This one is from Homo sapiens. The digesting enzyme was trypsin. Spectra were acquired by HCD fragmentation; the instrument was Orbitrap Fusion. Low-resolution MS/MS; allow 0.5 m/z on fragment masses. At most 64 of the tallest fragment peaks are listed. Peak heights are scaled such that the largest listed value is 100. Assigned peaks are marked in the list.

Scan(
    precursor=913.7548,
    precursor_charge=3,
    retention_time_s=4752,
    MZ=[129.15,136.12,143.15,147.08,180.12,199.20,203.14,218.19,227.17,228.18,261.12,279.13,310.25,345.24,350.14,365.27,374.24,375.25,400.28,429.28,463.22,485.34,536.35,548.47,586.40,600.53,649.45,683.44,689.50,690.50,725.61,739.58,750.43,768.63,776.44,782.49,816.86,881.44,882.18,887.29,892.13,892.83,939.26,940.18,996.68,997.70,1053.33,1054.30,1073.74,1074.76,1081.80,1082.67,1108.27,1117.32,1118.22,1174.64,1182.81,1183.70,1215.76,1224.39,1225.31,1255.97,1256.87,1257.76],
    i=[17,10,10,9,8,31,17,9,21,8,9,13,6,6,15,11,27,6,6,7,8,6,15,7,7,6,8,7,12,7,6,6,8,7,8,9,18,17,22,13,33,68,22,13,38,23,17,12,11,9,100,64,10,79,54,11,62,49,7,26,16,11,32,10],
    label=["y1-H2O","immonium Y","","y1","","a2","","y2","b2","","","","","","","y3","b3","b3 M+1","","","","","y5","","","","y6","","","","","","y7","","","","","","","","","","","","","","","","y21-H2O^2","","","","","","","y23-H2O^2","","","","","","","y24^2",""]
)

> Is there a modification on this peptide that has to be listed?
Yes, the peptide carries oxidation on M3.

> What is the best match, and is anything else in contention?
LLM[+15.9949]MAGIDDCYTSARGCTATLGNFAK (confidence 0.95)

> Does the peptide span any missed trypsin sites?
Missed sites: 1, after R15.

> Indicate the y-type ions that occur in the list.
y1, y2, y3, y5, y6, y7 and y24.